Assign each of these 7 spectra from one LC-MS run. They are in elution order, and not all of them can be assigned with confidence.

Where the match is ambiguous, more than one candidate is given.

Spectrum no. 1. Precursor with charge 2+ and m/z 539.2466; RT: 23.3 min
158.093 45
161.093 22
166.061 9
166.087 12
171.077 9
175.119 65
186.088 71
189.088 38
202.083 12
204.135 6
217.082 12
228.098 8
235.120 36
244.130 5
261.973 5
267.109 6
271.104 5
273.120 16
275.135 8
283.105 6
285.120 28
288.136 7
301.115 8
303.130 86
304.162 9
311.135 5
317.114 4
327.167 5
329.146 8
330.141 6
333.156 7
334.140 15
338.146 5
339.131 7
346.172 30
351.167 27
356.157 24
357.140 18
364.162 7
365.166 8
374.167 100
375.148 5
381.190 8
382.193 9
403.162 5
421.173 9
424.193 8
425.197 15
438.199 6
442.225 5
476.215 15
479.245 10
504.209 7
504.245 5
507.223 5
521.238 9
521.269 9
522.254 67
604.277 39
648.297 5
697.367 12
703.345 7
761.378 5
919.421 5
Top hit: ASSEVPDMNK (80%); or another sequence or form (20%)
Measured neutral mass: 1076.479 Da
Fragment annotation:
  507.22 y4
  604.28 y5 +P
  703.35 y6 +V
  919.42 y8 +SE
  375.15 b4
  244.13 y2-NH3
  228.10 b3-H2O
  357.14 b4-H2O

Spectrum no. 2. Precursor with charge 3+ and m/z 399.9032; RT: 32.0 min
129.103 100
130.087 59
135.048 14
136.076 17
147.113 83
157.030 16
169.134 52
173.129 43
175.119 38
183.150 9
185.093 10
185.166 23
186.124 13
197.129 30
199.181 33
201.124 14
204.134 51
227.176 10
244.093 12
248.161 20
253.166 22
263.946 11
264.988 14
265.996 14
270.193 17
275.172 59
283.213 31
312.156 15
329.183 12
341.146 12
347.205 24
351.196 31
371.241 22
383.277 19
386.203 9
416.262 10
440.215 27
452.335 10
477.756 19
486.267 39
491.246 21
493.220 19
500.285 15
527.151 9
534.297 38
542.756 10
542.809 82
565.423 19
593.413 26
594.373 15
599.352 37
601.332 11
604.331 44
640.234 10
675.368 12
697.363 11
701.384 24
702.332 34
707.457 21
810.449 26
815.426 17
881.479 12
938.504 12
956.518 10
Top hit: LLRPLNSEAGK (99%)
Matched intensity: 47%
Measured neutral mass: 1196.688 Da
Fragment annotation:
  147.11 y1 +K
  204.13 y2 +G
  275.17 y3 +A
  491.25 y5 +SE
  815.43 y8 +PLN
  486.27 y9^2 +R
  542.81 y10^2 +L
  227.18 b2 +LL
  383.28 b3 +R
  593.41 b5 +PL
  707.46 b6 +N
  129.10 y1-H2O
  130.09 y1-NH3
  186.12 y2-H2O
  386.20 y4-H2O
  477.76 y9-NH3^2
  534.30 y10-NH3^2
  199.18 a2
  565.42 a5
  599.35 precursor^2

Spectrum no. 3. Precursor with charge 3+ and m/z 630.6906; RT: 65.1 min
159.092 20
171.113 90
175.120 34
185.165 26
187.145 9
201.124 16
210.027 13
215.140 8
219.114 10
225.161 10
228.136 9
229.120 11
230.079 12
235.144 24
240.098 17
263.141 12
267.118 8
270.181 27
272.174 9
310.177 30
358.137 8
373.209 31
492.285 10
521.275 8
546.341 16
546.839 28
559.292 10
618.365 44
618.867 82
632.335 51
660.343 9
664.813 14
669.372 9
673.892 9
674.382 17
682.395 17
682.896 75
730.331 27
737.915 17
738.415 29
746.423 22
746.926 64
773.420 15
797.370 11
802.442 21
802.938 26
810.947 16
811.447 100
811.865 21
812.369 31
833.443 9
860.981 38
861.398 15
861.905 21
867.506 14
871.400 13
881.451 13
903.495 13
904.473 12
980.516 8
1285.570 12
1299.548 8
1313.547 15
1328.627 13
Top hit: GLVEQQGSPTE(-18.01)IIKRPR (65%); or GLVEQQGSPT(-18.01)EIIKRPR (20%); or another sequence or form (15%)
The peaks do not settle the modification site.
Measured neutral mass: 1889.050 Da
Fragment annotation for the leading candidate:
  175.12 y1 +R
  272.17 y2 +P
  546.34 y9^2
  618.37 y11^2 +GS
  682.40 y12^2 +Q
  746.42 y13^2 +Q
  810.95 y14^2 +E
  171.11 b2 +GL
  270.18 b3 +V
  673.89 y12-NH3^2
  737.92 y13-NH3^2
  802.44 y14-NH3^2
  738.42 y13-NH3^2 isotope
  802.94 y14-NH3^2 isotope

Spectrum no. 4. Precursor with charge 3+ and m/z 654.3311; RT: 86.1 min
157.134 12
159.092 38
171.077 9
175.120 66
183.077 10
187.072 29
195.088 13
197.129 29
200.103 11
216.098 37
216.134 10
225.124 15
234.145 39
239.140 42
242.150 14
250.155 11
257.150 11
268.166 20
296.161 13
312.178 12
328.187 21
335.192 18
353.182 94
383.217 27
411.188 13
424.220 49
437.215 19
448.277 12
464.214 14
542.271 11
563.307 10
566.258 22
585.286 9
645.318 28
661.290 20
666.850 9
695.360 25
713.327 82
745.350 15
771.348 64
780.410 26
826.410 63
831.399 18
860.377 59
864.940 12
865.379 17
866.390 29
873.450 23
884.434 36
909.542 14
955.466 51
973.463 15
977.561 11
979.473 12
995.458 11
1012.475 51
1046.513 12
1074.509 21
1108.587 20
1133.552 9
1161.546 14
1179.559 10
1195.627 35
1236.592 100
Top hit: TNWGIGHSMKEILE(-18.01)AHR (45%); or TNWGIGHSMKE(-18.01)ILEAHR (40%); or another sequence or form (15%)
The peaks do not settle the modification site.
Measured neutral mass: 1959.971 Da
Fragment annotation for the leading candidate:
  175.12 y1 +R
  312.18 y2 +H
  383.22 y3 +A
  977.56 y8
  1108.59 y9 +M
  1195.63 y10 +S
  666.85 y11^2 +H
  695.36 y12^2 +G
  780.41 y14^2 +GI
  873.45 y15^2 +W
  216.10 b2 +TN
  864.94 y15-NH3^2
  296.16 int(LE(-18.01)A)
  159.09 imm. W

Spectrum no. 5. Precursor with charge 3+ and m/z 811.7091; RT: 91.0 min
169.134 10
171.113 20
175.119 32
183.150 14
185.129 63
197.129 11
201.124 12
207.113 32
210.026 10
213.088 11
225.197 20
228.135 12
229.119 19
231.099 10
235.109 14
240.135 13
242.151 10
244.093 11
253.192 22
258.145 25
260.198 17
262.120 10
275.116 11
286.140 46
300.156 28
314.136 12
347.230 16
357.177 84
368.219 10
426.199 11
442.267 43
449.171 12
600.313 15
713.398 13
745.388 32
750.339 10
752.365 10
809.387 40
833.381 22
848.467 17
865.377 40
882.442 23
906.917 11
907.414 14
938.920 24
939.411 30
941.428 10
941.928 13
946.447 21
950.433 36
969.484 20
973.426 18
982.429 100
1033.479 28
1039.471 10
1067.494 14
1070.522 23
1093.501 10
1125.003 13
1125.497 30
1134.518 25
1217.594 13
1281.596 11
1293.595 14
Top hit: ALDGISFTEW(+31.99)FTSHGGSM(+15.99)NSIK (90%)
Matched intensity: 72%
Measured neutral mass: 2432.105 Da
Fragment annotation:
  260.20 y2 +IK
  347.23 y3 +S
  752.37 y7
  809.39 y8 +G
  946.45 y9 +H
  1033.48 y10 +S
  1134.52 y11 +T
  1281.60 y12 +F
  750.34 y13^2 +W(+31.99)
  865.38 y15^2 +TE
  938.92 y16^2 +F
  982.43 y17^2 +S
  1067.49 y19^2 +GI
  1125.00 y20^2 +D
  185.13 b2 +AL
  300.16 b3 +D
  357.18 b4 +G
  745.39 y8-CH4SO
  882.44 y9-CH4SO
  969.48 y10-CH4SO
  1070.52 y11-CH4SO
  1217.59 y12-CH4SO
  833.38 y15-CH4SO^2
  906.92 y16-CH4SO^2
  950.43 y17-CH4SO^2
  973.43 y17-H2O^2
  171.11 int(GI)
  201.12 int(IS)
  207.11 int(SF-CO)
  213.09 int(TE-H2O)
  229.12 int(LD)
  231.10 int(TE)
  235.11 int(SF)
  240.14 int(GIS-H2O)
  258.15 int(GIS)
  286.14 int(LDG)
  449.17 int(TEW(+31.99))
  907.41 y16-CH4SO^2 isotope
  1125.50 y20^2 isotope

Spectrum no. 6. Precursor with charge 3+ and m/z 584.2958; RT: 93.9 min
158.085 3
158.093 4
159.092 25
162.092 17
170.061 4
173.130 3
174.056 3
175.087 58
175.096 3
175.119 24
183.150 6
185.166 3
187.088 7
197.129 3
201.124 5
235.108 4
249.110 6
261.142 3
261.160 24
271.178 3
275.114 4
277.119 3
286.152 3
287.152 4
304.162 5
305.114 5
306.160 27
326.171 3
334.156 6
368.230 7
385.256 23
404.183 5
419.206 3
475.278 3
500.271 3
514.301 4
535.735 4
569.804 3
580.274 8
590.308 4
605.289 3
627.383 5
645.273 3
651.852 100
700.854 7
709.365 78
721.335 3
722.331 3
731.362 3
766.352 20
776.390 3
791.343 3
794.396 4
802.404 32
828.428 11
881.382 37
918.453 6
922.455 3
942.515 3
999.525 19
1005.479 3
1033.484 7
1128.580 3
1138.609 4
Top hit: FWDFRGPW(+31.99)LEPLR (90%)
Matched intensity: 56%
Measured neutral mass: 1749.866 Da
Fragment annotation:
  175.12 y1 +R
  385.26 y3 +PL
  514.30 y4 +E
  627.38 y5 +L
  942.52 y7 +PW(+31.99)
  999.53 y8 +G
  500.27 y8^2
  651.85 y10^2 +FR
  709.37 y11^2 +D
  802.40 y12^2 +W
  334.16 b2 +FW
  158.09 y1-NH3
  271.18 y2-NH3
  368.23 y3-NH3
  828.43 y6-NH3
  1138.61 y9-NH3
  569.80 y9-NH3^2
  700.85 y11-NH3^2
  306.16 a2
  419.21 int(DFR)
  159.09 imm. W

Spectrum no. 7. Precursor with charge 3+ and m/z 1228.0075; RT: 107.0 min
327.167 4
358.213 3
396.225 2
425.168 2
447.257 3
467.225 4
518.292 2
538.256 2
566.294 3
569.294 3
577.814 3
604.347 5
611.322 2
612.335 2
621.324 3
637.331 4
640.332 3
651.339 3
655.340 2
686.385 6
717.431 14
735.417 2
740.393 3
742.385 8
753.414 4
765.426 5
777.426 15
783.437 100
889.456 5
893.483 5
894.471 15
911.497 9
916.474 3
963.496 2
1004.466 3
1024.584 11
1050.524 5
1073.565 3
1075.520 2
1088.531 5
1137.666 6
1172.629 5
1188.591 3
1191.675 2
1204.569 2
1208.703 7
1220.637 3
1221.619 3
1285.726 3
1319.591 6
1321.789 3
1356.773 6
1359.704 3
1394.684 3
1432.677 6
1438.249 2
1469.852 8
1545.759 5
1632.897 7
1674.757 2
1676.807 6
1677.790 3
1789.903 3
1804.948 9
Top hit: KTFQVLPDGSVLALYGDPSAAGTALALLQPPAAGATAK with an M+1 precursor (90%)
Matched intensity: 62%
Measured neutral mass: 3681.001 Da (M+1 peak)
Fragment annotation:
  447.26 y5
  518.29 y6 +A
  686.39 y8 +PA
  783.44 y9 +P
  911.50 y10 +Q
  1024.58 y11 +L
  1137.67 y12 +L
  1208.70 y13 +A
  1321.79 y14 +L
  604.35 b5
  717.43 b6 +L
  1073.57 b10
  1172.63 b11 +V
  1285.73 b12 +L
  1469.85 b14 +AL
  735.42 b14^2
  1632.90 b15 +Y
  1804.95 b17 +GD
  765.43 y9-H2O
  893.48 y10-H2O
  894.47 y10-NH3
  1191.68 y13-NH3
  577.81 b11-H2O^2
  327.17 int(PSAA)
  569.29 int(PDGSVL)

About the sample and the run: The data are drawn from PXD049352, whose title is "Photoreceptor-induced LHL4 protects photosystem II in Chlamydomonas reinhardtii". Material from Chlamydomonas reinhardtii was analysed. Mildly lysed cells crosslinked with DMTMM, thylakoids purified and separated by BN-PAGE; LHL4 bands excised, re-crosslinked, in-gel digested; 180 min LC gradient, Orbitrap Exploris 480, stepped HCD, charge 3-8. Proteolytic enzyme: trypsin. Data were collected on Orbitrap Exploris 480.